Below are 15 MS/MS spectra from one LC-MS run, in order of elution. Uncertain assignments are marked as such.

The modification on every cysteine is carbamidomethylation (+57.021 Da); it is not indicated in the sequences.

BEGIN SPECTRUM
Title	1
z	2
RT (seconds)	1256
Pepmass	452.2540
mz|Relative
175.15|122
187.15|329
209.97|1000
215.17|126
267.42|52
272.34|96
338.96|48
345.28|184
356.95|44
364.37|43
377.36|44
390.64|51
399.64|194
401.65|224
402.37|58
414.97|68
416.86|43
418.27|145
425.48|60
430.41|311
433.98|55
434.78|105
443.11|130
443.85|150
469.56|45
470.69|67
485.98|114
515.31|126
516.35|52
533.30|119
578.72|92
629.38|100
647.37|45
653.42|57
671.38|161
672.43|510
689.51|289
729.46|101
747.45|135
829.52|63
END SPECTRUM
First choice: TLGVDSRR (prob. 85%)
Elemental formula: C36H66N14O13
Theoretical neutral mass: 902.4934 Da
Residues the ladder does not order: T1-L2, S6-R7
Marked peaks:
ion	m/z
a2	187.15
y6	689.51
y6++	345.28
y6-H2O	671.38
y3	418.27
p-H2O++	443.11
y4-H2O	515.31
b2	215.17
y1	175.15
y4	533.30
b7	729.46
b3	272.34
y4++	267.42

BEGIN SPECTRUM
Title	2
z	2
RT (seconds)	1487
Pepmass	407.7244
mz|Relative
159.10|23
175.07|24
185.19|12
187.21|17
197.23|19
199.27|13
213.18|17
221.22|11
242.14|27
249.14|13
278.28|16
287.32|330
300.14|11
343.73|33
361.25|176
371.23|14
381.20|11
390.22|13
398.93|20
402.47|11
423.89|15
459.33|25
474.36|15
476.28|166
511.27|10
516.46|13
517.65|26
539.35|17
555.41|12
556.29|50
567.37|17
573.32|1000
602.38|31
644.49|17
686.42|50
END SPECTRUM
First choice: GALPDSVR (prob. 95%)
Elemental formula: C34H59N11O12
Theoretical neutral mass: 813.4345 Da
Residues the ladder does not order: G1-A2, S6-V7
Marked peaks:
ion	m/z
y5	573.32
y5++	287.32
y3	361.25
y4	476.28
y6	686.42
y5-NH3	556.29
y6++	343.73
b3	242.14
y4-NH3	459.33
y1	175.07
p-H2O++	398.93

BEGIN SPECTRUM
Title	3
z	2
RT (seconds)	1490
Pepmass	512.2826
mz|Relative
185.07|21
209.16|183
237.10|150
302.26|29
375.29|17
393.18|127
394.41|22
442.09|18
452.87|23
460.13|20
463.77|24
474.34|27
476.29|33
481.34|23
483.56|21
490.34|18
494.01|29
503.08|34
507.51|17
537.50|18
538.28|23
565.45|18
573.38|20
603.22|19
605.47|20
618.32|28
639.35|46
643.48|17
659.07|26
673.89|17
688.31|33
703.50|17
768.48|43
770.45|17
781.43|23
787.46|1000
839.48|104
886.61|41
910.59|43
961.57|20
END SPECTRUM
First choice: HVPSVESIR (prob. 60%)
Marked peaks:
ion	m/z
y7	787.46
a2	209.16
b2	237.10
a4	393.18
y8	886.61
y5++	302.26
y3	375.29

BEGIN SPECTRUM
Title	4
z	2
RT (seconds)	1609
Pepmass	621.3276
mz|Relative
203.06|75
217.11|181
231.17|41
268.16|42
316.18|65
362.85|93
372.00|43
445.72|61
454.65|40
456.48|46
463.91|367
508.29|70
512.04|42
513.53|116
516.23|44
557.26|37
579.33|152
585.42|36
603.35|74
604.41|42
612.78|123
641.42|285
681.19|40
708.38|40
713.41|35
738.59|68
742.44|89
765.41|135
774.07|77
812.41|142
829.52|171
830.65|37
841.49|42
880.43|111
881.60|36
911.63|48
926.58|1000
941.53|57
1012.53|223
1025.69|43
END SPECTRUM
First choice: SEVPSTPANLAR (prob. 90%)
Elemental formula: C52H88N16O19
Theoretical neutral mass: 1240.6412 Da
Residues the ladder does not order: S1-E2, P7-R12
Marked peaks:
ion	m/z
y9	926.58
y9++	463.91
y6	641.42
b2	217.11
y8	829.52
y8-NH3	812.41
y10++	513.53
y7-H2O++	362.85
y7	742.44
b3	316.18
y10	1025.69
y8 M+1	830.65

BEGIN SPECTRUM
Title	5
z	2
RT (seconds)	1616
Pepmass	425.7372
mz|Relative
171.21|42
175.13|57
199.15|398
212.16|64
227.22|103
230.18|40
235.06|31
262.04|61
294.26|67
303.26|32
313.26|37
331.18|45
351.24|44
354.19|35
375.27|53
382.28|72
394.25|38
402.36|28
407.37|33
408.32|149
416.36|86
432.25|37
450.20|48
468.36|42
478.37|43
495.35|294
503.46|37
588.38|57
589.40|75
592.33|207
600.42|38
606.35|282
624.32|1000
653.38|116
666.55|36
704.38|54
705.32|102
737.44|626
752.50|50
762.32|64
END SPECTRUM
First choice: LLESGGFK (prob. 99%)
Elemental formula: C39H63N9O12
Theoretical neutral mass: 849.4596 Da
Residues the ladder does not order: none
Marked peaks:
ion	m/z
y6	624.32
y7	737.44
a2	199.15
y5	495.35
y6-H2O	606.35
y4	408.32
b2	227.22
y2	294.26
b7	704.38
y3	351.24
y5-NH3	478.37

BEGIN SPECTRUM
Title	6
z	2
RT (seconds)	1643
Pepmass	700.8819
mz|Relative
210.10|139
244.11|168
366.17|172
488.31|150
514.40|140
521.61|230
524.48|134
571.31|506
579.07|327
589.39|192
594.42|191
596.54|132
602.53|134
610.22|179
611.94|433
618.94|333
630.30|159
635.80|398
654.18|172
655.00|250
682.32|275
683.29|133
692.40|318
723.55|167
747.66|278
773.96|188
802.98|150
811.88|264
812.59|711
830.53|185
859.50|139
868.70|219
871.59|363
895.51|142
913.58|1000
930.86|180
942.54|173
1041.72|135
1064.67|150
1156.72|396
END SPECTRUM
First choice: MLDKTLQGPIER (prob. 98%)
Elemental formula: C60H105N17O19S
Theoretical neutral mass: 1399.7493 Da
Residues the ladder does not order: L6-Q7, P9-R12
Marked peaks:
ion	m/z
y8	913.58
y7	812.59
y5	571.31
y11++	635.80
y10	1156.72
y10++	579.07
y9++	521.61
b5	589.39
b7	830.53
b4	488.31
y8-H2O	895.51
y4	514.40
a8	859.50
y9	1041.72

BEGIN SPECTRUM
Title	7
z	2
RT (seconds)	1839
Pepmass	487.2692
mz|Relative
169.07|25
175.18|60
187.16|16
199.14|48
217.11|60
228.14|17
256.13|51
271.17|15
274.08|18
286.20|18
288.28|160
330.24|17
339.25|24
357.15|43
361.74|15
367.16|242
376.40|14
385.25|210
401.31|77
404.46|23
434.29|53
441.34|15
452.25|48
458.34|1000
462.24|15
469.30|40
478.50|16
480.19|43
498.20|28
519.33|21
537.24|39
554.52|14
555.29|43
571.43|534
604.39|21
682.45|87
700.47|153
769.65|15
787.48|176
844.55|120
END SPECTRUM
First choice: EGSELGILR (prob. 99%)
Elemental formula: C41H72N12O15
Theoretical neutral mass: 972.5240 Da
Residues the ladder does not order: none
Marked peaks:
ion	m/z
y4	458.34
y5	571.43
b4-H2O or y7-H2O++	385.25
y7	787.48
y2	288.28
y6	700.47
y8	844.55
y6-H2O	682.45
y3	401.31
y1	175.18
b3-H2O	256.13
b6-H2O	555.29
b5-H2O	498.20
b2-H2O	169.07

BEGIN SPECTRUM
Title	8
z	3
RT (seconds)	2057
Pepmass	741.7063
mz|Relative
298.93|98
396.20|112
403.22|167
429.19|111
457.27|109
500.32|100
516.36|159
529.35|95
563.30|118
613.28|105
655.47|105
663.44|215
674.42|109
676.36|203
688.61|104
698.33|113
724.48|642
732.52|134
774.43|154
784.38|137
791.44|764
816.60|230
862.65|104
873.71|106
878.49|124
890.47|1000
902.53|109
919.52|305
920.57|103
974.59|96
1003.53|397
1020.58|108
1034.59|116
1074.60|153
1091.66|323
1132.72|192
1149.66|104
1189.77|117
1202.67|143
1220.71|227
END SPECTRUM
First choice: unknown

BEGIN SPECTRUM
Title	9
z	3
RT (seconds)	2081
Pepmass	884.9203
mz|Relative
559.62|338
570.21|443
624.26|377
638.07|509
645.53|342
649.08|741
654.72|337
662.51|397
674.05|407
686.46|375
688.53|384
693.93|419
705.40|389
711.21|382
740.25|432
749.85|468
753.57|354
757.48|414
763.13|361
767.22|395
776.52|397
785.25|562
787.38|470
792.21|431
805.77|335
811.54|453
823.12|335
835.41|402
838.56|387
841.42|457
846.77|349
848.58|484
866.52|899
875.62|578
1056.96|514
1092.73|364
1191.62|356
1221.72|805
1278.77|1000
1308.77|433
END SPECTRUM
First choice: unknown

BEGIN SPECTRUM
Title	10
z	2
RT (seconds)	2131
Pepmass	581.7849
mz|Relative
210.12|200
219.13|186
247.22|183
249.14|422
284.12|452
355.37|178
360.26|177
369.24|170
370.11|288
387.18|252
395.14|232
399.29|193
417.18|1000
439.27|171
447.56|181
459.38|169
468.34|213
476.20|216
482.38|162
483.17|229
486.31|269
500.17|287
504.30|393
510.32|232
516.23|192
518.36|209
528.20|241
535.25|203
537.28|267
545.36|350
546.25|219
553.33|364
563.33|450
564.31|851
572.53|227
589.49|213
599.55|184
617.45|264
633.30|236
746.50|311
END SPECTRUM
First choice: FVISGIEPADD (prob. 90%)
Elemental formula: C52H79N11O19
Theoretical neutral mass: 1161.5554 Da
Residues the ladder does not order: F1-V2, S4-G5, P8-A9
Marked peaks:
ion	m/z
y4	417.18
y2	249.14
b5	504.30
b7	746.50
b5-H2O	486.31
b6	617.45
y5-H2O	528.20
y5	546.25
a2	219.13
b2	247.22
b3	360.26

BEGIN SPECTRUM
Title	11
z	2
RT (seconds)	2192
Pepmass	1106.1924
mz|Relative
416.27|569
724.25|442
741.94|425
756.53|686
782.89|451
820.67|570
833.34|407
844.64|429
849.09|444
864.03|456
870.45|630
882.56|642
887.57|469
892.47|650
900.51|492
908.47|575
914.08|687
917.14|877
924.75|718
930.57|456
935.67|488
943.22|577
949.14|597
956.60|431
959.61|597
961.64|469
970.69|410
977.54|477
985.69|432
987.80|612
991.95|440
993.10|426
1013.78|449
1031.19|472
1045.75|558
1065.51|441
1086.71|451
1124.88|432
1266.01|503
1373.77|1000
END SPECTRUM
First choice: no reliable match

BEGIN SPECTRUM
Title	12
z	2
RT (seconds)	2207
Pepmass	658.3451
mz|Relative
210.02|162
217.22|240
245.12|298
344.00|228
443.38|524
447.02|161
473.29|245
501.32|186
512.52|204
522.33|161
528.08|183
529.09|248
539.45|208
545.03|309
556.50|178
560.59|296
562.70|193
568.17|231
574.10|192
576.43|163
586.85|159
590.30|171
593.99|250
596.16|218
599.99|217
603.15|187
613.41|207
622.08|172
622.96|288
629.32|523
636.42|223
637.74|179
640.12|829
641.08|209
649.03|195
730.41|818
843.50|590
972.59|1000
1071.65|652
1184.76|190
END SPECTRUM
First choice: MLVELTWPNGR (prob. 99%)
Elemental formula: C59H94N16O16S
Theoretical neutral mass: 1314.6754 Da
Residues the ladder does not order: P8-R11
Marked peaks:
ion	m/z
y8	972.59
y6	730.41
y9	1071.65
y7	843.50
y4	443.38
y5	629.32
b2	245.12
b4	473.29
a2	217.22
b3	344.00
y10	1184.76

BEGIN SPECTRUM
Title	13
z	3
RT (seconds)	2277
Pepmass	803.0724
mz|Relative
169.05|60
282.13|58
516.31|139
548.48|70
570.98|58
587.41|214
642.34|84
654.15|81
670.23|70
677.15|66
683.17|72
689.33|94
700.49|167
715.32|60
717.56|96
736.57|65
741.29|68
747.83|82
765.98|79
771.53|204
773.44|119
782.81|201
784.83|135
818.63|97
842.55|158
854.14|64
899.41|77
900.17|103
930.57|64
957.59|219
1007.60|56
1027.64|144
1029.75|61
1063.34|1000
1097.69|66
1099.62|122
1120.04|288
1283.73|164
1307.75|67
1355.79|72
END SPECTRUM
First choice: no peptide assigned

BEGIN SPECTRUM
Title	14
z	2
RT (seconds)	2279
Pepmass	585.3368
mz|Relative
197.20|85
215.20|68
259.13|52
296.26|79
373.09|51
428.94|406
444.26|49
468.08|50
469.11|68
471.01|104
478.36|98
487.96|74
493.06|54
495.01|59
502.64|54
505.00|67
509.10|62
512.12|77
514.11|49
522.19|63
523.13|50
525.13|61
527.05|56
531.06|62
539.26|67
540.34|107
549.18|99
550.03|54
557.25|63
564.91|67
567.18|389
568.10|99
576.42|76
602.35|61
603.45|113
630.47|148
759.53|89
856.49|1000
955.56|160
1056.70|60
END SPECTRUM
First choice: LTVPEWVLGR (prob. 98%)
Elemental formula: C55H88N14O14
Theoretical neutral mass: 1168.6604 Da
Residues the ladder does not order: V7-R10
Marked peaks:
ion	m/z
y7	856.49
y7++	428.94
y8	955.56
y5	630.47
b5	540.34
y8++	478.36
y6	759.53
b2-H2O	197.20
b3-H2O	296.26
p-H2O++	576.42
y9	1056.70
y4	444.26

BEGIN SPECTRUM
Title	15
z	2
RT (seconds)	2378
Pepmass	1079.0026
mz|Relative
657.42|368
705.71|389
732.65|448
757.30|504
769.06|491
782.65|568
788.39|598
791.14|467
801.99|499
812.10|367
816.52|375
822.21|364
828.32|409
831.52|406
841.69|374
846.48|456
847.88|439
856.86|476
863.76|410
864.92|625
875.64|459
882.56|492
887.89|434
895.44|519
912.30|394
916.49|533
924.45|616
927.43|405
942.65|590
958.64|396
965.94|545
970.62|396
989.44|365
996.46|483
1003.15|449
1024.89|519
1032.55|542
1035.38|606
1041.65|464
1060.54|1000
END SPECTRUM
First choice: no confident match

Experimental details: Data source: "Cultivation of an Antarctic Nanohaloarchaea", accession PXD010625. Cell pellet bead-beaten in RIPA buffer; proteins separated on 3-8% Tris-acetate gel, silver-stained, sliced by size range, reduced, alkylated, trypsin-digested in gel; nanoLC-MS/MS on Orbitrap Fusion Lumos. Sample details: run type: fraction series; organism: Candidatus Nanohaloarchaeum antarcticus with Halorubrum lacusprofundi (enrichment co-culture); material: cells (whole cell protein extract); extract: SDS-PAGE gel slice, in-gel trypsin digest; fraction: gel slice 175-315 kDa. enzyme=trypsin. Instrument for these spectra: Orbitrap Fusion Lumos. MS2 resolution: low (0.5 m/z tolerance).